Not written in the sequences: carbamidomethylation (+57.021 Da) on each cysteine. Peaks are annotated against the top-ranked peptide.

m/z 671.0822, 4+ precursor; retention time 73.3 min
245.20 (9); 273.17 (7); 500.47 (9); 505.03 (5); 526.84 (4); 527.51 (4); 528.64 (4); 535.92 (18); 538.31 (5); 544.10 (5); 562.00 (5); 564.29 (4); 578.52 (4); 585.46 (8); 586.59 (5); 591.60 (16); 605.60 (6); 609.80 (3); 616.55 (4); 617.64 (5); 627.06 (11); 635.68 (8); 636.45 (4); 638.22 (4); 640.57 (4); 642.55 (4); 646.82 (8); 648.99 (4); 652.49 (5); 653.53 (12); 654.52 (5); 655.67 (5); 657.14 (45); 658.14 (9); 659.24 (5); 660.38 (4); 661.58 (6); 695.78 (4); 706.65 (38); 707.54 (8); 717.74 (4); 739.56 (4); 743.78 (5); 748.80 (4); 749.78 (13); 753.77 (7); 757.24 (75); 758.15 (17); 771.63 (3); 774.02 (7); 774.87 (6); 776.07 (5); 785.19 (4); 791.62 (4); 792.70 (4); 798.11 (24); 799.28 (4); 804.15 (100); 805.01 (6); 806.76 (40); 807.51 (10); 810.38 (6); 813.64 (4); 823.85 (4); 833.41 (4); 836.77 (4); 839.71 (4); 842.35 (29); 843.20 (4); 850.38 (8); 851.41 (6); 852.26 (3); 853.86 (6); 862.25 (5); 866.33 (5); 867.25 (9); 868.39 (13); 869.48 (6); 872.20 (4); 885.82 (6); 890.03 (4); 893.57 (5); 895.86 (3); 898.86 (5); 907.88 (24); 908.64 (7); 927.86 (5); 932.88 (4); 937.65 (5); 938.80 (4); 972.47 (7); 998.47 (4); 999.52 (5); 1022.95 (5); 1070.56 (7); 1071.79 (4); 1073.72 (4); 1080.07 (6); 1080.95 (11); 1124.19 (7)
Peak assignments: 937.65 = y8; 591.60 = y10 2+; 657.14 = y11 2+; 706.65 = y12 2+; 757.24 = y13 2+; 806.76 = y14 2+; 842.35 = y15 2+; 907.88 = y16 2+; 749.78 = y20 3+; 804.15 = y21 3+; 273.17 = b2; 638.22 = b5; 868.39 = b7; 999.52 = b8; 500.47 = b8 2+; 1070.56 = b9; 535.92 = b9 2+; 585.46 = b10 2+; 850.38 = b7-H2O; 627.06 = b11-H2O 2+; 245.20 = a2; 869.48 = b7 iso1
Call: [Delta:H(2)C(2)]-VFYSDTEMAVTVMEDLSHLKIAR (confidence 0.80)

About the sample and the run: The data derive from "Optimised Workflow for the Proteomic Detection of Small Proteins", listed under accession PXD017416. The specimen is from Bacillus subtilis subsp. subtilis str. 168. The proteins underwent trypsin digestion. Peptide fragmentation: CID. Fragment m/z values are accurate only to about 0.5.